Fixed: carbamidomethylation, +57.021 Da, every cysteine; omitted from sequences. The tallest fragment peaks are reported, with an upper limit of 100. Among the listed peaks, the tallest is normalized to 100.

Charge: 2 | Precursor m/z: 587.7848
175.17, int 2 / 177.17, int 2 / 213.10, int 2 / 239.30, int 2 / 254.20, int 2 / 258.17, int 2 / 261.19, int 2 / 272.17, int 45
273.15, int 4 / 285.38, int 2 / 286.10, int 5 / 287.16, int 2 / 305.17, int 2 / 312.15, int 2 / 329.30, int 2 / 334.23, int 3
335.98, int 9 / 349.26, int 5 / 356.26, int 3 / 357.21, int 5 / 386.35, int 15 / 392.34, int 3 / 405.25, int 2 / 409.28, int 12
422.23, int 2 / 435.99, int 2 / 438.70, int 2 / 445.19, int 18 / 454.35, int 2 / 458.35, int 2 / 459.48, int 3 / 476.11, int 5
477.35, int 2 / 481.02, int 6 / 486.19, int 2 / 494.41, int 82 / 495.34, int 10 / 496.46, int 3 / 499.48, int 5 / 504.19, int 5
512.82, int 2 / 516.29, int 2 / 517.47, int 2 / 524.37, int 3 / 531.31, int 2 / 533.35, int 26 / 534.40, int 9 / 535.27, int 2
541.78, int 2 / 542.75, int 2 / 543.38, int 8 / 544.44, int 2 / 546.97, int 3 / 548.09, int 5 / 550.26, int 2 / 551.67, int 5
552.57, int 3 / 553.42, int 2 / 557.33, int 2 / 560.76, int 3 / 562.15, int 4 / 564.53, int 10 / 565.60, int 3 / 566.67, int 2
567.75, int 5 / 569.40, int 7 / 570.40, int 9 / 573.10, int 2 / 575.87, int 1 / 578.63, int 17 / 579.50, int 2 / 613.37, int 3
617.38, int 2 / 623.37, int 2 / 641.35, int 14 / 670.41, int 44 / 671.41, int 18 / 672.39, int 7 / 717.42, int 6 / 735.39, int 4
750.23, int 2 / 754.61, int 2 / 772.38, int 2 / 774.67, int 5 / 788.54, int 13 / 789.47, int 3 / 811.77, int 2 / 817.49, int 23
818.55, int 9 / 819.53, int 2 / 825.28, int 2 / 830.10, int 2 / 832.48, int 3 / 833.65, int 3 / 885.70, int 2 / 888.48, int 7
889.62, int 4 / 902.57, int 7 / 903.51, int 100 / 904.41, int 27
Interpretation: ADVAFHFN[Deamidated]PR
Certainty: 0.95
PTMs: deamidation on N8
Bonds covered: 6 of 9
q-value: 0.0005
Precursor neutral mass: 1173.555 Da
Assigned peaks:
m/z 175.17: y1
m/z 272.17: y2
m/z 286.10: b3
m/z 357.21: b4
m/z 445.19: y7++
m/z 543.38: y9-H2O++
m/z 578.63: parent-H2O++
m/z 641.35: b6
m/z 788.54: b7
m/z 789.47: b7 13C
m/z 903.51: b8
m/z 904.41: b8 13C

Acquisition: Sample from Canis lupus familiaris. Recorded for this sample: treatment: GST-galectin 8 pull-down; extract: apical biotinylation and two-step affinity purification. Digestion enzyme: trypsin. The measurements used LTQ Orbitrap Elite as the mass spectrometer and CID for fragmentation. MS2 resolution: low (0.5 m/z tolerance).